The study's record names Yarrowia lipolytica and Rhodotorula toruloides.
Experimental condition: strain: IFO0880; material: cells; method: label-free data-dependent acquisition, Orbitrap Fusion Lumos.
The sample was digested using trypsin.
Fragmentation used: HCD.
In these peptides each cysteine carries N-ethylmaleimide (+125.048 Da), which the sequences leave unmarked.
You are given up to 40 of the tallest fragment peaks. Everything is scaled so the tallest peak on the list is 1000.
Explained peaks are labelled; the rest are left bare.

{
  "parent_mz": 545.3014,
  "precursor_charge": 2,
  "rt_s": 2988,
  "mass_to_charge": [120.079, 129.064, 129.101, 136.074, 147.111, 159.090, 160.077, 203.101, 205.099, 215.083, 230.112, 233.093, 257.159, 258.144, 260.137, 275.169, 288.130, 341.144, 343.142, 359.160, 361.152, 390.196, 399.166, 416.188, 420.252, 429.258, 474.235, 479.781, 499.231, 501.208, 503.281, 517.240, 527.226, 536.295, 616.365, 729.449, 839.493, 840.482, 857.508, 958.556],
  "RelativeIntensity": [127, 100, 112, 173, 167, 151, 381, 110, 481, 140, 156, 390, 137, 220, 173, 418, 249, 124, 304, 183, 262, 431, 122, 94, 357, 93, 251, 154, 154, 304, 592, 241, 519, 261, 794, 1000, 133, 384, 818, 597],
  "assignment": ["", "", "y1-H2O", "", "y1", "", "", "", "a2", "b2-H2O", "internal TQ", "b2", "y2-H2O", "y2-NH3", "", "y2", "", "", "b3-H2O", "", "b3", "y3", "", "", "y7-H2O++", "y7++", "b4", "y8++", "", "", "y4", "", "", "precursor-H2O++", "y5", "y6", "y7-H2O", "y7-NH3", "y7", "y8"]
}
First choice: MTQLLLDQK
ID confidence: 99%
Monoisotopic mass: 1088.5900 Da
Precursor mass error: -1.6 ppm
Cleavages seen: 8 of 8
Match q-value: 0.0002
Measured neutral mass: 1088.588 Da
Order taken from the database: none